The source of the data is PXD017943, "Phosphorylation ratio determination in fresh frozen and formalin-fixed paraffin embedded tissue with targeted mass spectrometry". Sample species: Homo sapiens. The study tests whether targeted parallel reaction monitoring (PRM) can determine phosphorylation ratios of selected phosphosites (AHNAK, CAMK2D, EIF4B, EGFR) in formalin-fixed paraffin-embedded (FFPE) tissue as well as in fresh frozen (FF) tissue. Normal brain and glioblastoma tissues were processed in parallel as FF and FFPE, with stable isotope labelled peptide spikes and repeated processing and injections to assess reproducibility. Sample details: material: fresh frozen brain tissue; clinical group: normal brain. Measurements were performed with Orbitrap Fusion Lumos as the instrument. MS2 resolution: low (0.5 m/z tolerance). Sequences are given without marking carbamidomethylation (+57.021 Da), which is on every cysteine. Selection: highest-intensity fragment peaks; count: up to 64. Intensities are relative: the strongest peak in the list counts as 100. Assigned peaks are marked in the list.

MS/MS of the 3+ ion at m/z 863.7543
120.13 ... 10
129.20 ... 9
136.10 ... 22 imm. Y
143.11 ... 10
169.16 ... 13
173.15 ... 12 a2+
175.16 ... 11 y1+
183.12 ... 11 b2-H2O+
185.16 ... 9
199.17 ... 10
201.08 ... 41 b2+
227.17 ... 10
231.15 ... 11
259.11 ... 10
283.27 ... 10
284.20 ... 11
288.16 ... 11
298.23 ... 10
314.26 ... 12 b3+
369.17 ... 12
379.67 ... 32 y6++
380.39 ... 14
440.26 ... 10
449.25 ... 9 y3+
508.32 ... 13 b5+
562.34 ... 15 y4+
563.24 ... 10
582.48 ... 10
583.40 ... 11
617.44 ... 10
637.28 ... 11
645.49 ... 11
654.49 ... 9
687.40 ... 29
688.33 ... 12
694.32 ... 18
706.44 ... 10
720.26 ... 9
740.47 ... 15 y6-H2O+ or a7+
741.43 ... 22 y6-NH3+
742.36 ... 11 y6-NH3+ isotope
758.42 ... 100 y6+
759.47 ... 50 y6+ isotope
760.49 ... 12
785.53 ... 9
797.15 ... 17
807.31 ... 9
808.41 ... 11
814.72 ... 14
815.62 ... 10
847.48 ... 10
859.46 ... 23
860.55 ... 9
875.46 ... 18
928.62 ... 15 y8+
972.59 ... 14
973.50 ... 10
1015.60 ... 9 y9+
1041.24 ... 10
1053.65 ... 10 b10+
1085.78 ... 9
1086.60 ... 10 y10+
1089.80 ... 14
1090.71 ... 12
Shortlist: {"AELPPPYTAIAS(+79.97)PDASGIPVINCR": 0.95}
Modifications: phosphorylation on S12; Calculated monoisotopic mass: 2588.2346 Da; Matched intensity: 44%; Cleavages seen: 11 of 23; Protein match: Type 2 phosphatidylinositol 4,5-bisphosphate 4-phosphatase (PIP4P2, Q8N4L2); Protein positions: 36-59; Protein's organism: Homo sapiens; Residues whose order the peaks leave open: A1-E2, P6-I10, A11-D14, G17-I18, P19-V20, N22-C23